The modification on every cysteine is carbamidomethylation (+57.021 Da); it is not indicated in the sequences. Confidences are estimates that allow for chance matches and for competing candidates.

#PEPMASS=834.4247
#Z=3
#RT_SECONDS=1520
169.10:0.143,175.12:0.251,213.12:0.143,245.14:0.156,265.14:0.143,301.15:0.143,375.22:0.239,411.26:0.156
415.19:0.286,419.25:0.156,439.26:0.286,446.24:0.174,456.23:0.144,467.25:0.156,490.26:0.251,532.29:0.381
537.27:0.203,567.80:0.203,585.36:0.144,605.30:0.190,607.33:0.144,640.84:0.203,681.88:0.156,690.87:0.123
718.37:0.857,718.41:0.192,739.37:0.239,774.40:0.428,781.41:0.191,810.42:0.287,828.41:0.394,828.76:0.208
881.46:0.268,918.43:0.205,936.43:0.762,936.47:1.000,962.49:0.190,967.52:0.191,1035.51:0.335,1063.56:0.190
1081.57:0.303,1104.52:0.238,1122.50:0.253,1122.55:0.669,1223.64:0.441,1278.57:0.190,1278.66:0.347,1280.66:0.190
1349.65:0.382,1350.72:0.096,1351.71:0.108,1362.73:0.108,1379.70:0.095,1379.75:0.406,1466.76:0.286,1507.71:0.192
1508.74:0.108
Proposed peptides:
  TAQNPNLAALSAAGVSVW[Dioxidation]LDDLSR - 0.90
Error: -1.4 ppm; Backbone bonds with an ion: 17 of 23; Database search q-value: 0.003; Measured neutral mass: 2500.252 Da
Fragment annotation:
| m/z | ion |
|---|---|
| 175.12 | y1 |
| 301.15 | b3 |
| 415.19 | b4 |
| 490.26 | y4 |
| 605.30 | y5 |
| 718.37 | y6 |
| 739.37 | b7 |
| 810.42 | b8 |
| 828.41 | parent-H2O^3+ |
| 828.76 | parent-NH3^3+ |
| 881.46 | b9 |
| 918.43 | y7-H2O |
| 936.43 | y7 |
| 1035.51 | y8 |
| 1063.56 | b11-H2O |
| 1081.57 | b11 |
| 1104.52 | y9-H2O |
| 1122.55 | y9 |
| 1223.64 | b13 |
| 1278.66 | y11 |
| 1280.66 | b14 |
| 1349.65 | y12 |
| 1362.73 | b15-NH3 |
| 1379.75 | b15 |
| 1466.76 | b16 |
| 1507.71 | y14 |

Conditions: Sample details: organism: Mycobacterium bovis BCG; medium: Sauton medium; extract: SDS-PAGE gel band, in-gel trypsin digest. Proteolysis was carried out with trypsin. The instrument was TripleTOF 5600.